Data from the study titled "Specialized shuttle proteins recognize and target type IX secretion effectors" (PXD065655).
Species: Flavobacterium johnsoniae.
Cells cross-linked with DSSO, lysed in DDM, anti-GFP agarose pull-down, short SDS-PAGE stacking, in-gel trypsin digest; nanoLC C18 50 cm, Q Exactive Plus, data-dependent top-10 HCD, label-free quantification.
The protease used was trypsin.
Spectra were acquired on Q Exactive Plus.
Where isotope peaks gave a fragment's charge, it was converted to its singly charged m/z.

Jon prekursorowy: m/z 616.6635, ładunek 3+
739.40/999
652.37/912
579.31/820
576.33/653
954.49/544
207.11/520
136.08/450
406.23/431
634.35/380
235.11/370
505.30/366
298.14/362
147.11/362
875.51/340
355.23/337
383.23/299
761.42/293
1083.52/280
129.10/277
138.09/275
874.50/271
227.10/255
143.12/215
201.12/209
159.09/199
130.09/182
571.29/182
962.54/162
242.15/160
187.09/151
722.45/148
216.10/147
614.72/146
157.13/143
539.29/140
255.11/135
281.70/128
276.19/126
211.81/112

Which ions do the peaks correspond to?
mz,ion
129.10,y1-H2O
130.09,y1-NH3
136.08,imm. Y
147.11,y1
201.12,y2-NH3
207.11,int. YA-CO
216.10,int. SQ
227.10,int. PE
235.11,int. YA
242.15,b2
298.14,int. PEA
355.23,b3
406.23,y4
505.30,y5
576.33,y6
634.35,b6-H2O
652.37,b6
739.40,y7
954.49,y9
1083.52,y10

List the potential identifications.
QLLPEAIESQYAVTSAK 99%